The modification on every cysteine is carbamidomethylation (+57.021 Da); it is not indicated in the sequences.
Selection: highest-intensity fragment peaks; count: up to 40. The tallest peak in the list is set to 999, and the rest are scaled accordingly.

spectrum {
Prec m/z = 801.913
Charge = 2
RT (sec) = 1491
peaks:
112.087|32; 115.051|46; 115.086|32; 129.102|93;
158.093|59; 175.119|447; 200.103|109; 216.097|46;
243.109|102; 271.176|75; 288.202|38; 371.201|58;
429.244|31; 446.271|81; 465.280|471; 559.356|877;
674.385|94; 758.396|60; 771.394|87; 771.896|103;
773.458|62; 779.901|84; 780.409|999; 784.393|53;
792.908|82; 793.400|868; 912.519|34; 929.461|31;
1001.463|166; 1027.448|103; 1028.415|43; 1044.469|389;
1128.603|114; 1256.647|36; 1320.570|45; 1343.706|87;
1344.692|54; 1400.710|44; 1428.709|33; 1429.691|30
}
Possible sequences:
1) (+43.01)-AQSQTDRVDLGTLR (0.99)
PTMs: carbamylation on the N-terminus | Monoisotopic mass: 1601.8121 Da | Share of listed intensity explained: 66% | Bond coverage: 9 of 13 | Source protein: HLA class I histocompatibility antigen, A alpha chain (HLA-A, P04439) | Residues: 93-106 | Observed mass: 1601.811 Da
Explained peaks: 112.09 (imm R-NH3), 115.05 (b1), 158.09 (y1-NH3), 175.12 (y1), 216.10 (internal QS), 243.11 (b2), 271.18 (y2-NH3), 288.20 (y2), 371.20 (internal DRV), 429.24 (y4-NH3), 446.27 (y4), 465.28 (y8++), 559.36 (y5), 674.39 (y6), 773.46 (y7), 792.91 (precursor-H2O++), 793.40 (precursor-NH3++), 912.52 (y8-NH3), 1027.45 (b9-NH3), 1044.47 (b9), 1128.60 (y10-NH3), 1400.71 (a13), 1428.71 (b13)

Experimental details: Species sampled: Homo sapiens. The sample: material: lung tissue; clinical group: lung squamous cell carcinoma tumor; method: label-free LC-MS/MS, Q Exactive, basic reversed-phase fractionation; fraction: bRPLC fraction 07. Peptides were produced with trypsin as the protease. For these spectra the fragmentation method was HCD.